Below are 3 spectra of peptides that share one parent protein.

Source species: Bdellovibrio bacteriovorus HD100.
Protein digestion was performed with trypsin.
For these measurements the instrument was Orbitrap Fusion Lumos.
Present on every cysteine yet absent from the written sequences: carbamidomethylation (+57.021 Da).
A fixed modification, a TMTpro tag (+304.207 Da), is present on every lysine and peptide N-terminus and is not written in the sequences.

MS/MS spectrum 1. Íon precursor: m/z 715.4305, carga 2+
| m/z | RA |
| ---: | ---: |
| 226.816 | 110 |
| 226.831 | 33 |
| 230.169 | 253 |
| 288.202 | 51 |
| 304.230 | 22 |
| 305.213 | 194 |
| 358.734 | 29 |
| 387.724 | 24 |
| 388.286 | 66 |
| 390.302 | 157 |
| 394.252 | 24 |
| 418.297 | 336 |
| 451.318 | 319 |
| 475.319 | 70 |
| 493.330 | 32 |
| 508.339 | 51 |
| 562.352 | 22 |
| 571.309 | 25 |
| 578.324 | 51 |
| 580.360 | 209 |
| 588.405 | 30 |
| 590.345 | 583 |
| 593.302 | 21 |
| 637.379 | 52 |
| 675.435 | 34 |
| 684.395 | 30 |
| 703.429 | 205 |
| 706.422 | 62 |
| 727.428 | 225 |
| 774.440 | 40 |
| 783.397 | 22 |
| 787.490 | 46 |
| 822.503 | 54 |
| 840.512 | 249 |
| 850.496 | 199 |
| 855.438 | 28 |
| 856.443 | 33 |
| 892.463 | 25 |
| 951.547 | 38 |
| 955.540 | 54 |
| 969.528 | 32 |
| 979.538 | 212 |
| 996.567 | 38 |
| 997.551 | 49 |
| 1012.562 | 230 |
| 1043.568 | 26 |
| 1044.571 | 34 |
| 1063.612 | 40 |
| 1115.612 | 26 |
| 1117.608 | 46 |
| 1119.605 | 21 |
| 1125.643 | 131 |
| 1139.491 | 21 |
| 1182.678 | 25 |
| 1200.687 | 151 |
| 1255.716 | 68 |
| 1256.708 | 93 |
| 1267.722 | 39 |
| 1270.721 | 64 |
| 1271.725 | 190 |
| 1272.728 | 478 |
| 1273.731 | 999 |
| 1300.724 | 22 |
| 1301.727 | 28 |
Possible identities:
* LGDLFEK (confidence 0.99)
Annotated peaks:
305.21: intact tag
390.30: a1
418.30: b1
451.32: y1
475.32: b2
562.35: a3
580.36: y2
590.35: b3
675.44: a4
703.43: b4
706.42: prec-H2O++
727.43: y3
822.50: y4-H2O
840.51: y4
850.50: b5
951.55: a6
955.54: y5
979.54: b6
1012.56: y6
Probable second peptide in the scan: LGIQAFEPVLHEGK (3+, m/z 716.09): y2 508.34, b3 588.41, y3 637.38, y4 774.44, b7 1063.61

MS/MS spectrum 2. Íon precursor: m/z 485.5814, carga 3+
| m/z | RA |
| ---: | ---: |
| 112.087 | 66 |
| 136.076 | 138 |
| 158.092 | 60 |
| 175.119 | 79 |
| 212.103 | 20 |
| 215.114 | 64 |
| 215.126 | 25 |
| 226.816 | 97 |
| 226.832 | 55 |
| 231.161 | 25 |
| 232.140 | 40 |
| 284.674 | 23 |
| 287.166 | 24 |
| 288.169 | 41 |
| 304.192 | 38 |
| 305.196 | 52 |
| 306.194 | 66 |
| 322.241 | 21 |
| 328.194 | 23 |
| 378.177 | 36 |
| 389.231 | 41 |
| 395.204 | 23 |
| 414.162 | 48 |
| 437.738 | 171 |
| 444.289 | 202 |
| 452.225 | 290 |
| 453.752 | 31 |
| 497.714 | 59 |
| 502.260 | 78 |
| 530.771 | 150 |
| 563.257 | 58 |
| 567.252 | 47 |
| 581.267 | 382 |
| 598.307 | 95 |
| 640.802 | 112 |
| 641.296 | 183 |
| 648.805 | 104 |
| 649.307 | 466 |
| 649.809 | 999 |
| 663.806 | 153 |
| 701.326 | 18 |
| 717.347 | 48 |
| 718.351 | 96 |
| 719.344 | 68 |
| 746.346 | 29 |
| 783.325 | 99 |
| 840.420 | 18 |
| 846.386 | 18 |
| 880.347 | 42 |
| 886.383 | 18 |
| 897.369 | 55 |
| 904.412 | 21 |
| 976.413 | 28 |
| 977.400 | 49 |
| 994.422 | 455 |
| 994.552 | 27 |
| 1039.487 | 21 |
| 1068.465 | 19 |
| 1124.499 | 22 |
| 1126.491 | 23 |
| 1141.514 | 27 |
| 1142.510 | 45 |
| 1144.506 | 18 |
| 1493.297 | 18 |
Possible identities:
* RPNSDEGYGR (confidence 0.99)
Annotated peaks:
112.09: immonium R-NH3
136.08: immonium Y
158.09: y1-NH3
175.12: y1
212.10: internal-PN
215.11: y2-NH3
231.16: b1++
232.14: y2
328.19: b3-NH3++
378.18: y3-NH3
395.20: y3
414.16: internal-PNSD
437.74: b5++
452.23: y4
497.71: y9++
502.26: b6++
530.77: b7++
563.26: y5-H2O
581.27: y5
783.33: y7
880.35: y8-NH3
897.37: y8
976.41: y9-H2O
977.40: y9-NH3
994.42: y9

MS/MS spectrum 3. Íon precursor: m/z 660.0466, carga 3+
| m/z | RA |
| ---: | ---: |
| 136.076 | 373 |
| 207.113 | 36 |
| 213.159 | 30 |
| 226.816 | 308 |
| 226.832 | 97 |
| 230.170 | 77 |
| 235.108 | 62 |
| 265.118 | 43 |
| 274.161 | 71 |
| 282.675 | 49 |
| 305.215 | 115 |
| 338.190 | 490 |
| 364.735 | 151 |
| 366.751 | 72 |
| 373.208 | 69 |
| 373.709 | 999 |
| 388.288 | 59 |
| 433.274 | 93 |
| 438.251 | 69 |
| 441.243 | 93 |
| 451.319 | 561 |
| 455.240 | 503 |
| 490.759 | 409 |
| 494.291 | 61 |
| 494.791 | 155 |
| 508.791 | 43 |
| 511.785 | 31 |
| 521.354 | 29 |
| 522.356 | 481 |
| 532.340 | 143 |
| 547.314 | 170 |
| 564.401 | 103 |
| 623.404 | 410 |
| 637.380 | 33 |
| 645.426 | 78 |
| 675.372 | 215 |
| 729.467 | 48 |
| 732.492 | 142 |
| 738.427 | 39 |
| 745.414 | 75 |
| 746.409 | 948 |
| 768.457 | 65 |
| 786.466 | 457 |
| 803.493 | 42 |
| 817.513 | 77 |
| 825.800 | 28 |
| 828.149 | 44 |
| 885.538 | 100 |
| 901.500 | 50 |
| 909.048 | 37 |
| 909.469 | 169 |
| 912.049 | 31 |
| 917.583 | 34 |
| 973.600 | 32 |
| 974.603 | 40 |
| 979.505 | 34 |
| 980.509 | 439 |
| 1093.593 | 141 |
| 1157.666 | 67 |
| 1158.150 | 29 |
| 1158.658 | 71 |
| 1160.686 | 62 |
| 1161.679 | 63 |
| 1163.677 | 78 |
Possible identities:
* NGAQAYALVYTAK (confidence 0.99)
Annotated peaks:
136.08: immonium Y
207.11: internal-AY-CO
213.16: internal-LV
235.11: internal-AY
265.12: internal-YT
305.22: intact tag
451.32: y1
522.36: y2
547.31: b3
623.40: y3
675.37: b4
746.41: b5
768.46: y4-H2O
786.47: y4
885.54: y5
909.47: b6
980.51: b7
1093.59: b8
Probable second peptide in the scan: GAVITAVSPGSPALK (3+, m/z 659.41): b2 433.27, b3 532.34, y2 564.40, b4 645.43, y4 732.49, b6 817.51, y7 973.60

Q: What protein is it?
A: Subtilisin-like serine protease (Bd2321, Q6MKR4).

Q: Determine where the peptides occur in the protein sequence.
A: LGDLFEK (340-346), RPNSDEGYGR (579-588), NGAQAYALVYTAK (699-711).

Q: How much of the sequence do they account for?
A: They account for 30 of the protein's 711 residues (4%).